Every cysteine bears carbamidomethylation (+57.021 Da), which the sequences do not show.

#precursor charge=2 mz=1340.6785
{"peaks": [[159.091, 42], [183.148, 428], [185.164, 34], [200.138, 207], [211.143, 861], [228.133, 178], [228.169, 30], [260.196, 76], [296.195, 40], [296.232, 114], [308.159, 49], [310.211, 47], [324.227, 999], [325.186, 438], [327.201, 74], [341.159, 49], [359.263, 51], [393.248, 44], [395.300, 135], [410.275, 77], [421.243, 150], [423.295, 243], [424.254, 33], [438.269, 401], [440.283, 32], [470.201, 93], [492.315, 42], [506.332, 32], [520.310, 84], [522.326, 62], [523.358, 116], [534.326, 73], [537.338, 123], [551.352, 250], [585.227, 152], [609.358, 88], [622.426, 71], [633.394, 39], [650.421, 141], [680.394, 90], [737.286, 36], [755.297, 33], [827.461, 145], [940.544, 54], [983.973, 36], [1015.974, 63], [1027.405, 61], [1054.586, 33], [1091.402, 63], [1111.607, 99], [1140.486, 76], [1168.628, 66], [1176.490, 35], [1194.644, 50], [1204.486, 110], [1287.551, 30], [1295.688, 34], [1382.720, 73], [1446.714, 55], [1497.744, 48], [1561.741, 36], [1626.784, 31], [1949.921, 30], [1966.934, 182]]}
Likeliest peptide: NLPIIVPGWEDSTM[+15.9949]GNIFASYVIK - 99%
Monoisotopic mass: 2679.3618 Da; Share of listed intensity explained: 66%; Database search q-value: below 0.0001; Source protein: Deoxyhypusine synthase (Fjoh_2810, A5FG35); Residues: 179-202; Residues whose order the peaks leave open: N1-L2, P7-E10, S12-M14, I23-K24
Ion assignments:
| m/z | ion |
|---|---|
| 260.20 | y2 |
| 359.26 | y3 |
| 522.33 | y4 |
| 609.36 | y5 |
| 680.39 | y6 |
| 827.46 | y7 |
| 940.54 | y8 |
| 1054.59 | y9 |
| 1111.61 | y10 |
| 1446.71 | y13 |
| 1561.74 | y14 |
| 1015.97 | y18²⁺ |
| 228.13 | b2 |
| 325.19 | b3 |
| 438.27 | b4 |
| 551.35 | b5 |
| 650.42 | b6 |
| 1626.78 | b15 |
| 1194.64 | y11-CH4SO |
| 1295.69 | y12-CH4SO |
| 1382.72 | y13-CH4SO |
| 1497.74 | y14-CH4SO |
| 1966.93 | y18-CH4SO |
| 983.97 | y18-CH4SO²⁺ |
| 308.16 | b3-NH3 |
| 421.24 | b4-NH3 |
| 534.33 | b5-NH3 |
| 633.39 | b6-NH3 |
| 200.14 | a2 |
| 410.28 | a4 |
| 523.36 | a5 |
| 622.43 | a6 |
| 310.21 | internal-IVP |
| 324.23 | internal-LPI |
| 341.16 | internal-PGW |
| 423.30 | internal-PIIV |
| 470.20 | internal-PGWE |
| 585.23 | internal-PGWED |
| 159.09 | imm. W |

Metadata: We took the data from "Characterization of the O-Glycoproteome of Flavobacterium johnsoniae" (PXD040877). The sample analysed here came from Flavobacterium johnsoniae UW101. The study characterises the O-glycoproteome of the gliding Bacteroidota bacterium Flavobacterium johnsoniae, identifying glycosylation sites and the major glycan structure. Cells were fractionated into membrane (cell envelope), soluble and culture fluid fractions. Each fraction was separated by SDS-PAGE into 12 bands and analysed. Experimental condition: strain: UW101; material: soluble fraction; extract: SDS-PAGE gel bands, trypsin digest. Enzyme used for proteolysis: trypsin. Spectra were acquired on Orbitrap Fusion Lumos.